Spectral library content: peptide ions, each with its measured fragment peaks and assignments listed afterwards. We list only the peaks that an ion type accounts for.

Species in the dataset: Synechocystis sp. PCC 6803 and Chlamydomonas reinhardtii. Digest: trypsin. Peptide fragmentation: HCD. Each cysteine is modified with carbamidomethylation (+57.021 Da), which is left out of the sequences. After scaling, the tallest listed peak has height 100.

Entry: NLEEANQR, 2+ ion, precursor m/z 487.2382
[
[175.119, 9] "y1"
[200.139, 82] "a2"
[211.107, 8] "b2-NH3"
[215.138, 7] "int(LE-CO)"
[228.135, 21] "b2"
[243.133, 6] "int(LE)"
[286.150, 6] "y2-NH3"
[303.178, 4] "y2"
[357.176, 8] "b3"
[417.219, 10] "y3"
[471.231, 6] "y4-NH3"
[599.289, 5] "y5-H2O"
[617.298, 56] "y5"
[728.330, 18] "y6-H2O"
[746.340, 100] "y6"
]
Confidence in the match: 99%

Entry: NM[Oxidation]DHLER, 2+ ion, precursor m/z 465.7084
[
[158.092, 10] "y1-NH3"
[175.119, 59] "y1"
[262.086, 10] "b2"
[277.655, 44] "y4^2+"
[304.161, 39] "y2"
[335.170, 20] "y5^2+"
[376.687, 31] "y6-CH4SO^2+"
[408.686, 21] "y6^2+"
[417.246, 32] "y3"
[433.710, 64] "prec-CH4SO^2+"
[457.198, 14] "prec-NH3^2+"
[554.303, 85] "y4"
[669.328, 100] "y5"
]
Confidence in the match: 99%

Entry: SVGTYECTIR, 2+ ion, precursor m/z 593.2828
[
[136.075, 10] "Y immonium"
[159.076, 3] "int(GT)"
[159.112, 100] "a2"
[175.119, 4] "y1"
[187.108, 18] "b2"
[244.129, 4] "b3"
[389.249, 4] "y3"
[421.196, 3] "y6^2+"
[491.228, 6] "y8-H2O^2+"
[549.279, 11] "y4"
[678.322, 22] "y5"
[841.383, 30] "y6"
[942.430, 9] "y7"
[981.440, 14] "y8-H2O"
[999.453, 85] "y8"
]
Confidence in the match: 99%

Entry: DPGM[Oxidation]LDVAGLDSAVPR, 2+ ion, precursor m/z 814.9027
[
[175.119, 11] "y1"
[185.092, 17] "a2"
[205.064, 8] "int(GM[Oxidation])"
[213.087, 14] "b2"
[270.108, 29] "b3"
[272.171, 35] "y2"
[302.116, 10] "int(PGM[Oxidation])"
[417.144, 41] "b4"
[502.234, 13] "a5"
[529.307, 38] "y5"
[530.226, 27] "b5"
[581.259, 7] "b6-CH4SO"
[644.334, 13] "y6"
[645.253, 19] "b6"
[744.317, 8] "b7"
[885.478, 100] "y9"
[984.544, 52] "y10"
[1099.570, 56] "y11"
[1212.659, 54] "y12"
[1352.712, 16] "y14-CH4SO"
]
Confidence in the match: 99%